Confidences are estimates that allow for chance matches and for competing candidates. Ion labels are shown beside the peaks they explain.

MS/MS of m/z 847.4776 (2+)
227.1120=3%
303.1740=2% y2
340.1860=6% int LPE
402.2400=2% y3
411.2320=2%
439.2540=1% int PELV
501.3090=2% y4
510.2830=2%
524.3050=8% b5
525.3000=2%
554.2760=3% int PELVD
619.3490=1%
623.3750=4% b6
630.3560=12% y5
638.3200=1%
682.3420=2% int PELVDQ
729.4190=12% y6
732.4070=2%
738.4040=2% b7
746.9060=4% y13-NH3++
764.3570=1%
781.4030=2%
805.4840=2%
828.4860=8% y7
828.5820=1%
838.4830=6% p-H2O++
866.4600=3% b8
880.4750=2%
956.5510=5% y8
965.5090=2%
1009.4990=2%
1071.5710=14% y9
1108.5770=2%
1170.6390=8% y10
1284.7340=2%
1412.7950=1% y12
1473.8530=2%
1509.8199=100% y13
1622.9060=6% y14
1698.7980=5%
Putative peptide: ALPELVDQVVEVVQR
Probability correct: 99%
Precursor mass error: -0.2 ppm | Bonds covered: 12 of 14 | Precursor neutral mass: 1692.941 Da | Peptide ends: one end was not made by the enzyme

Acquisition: Protease used: trypsin. Instrument = timsTOF Pro.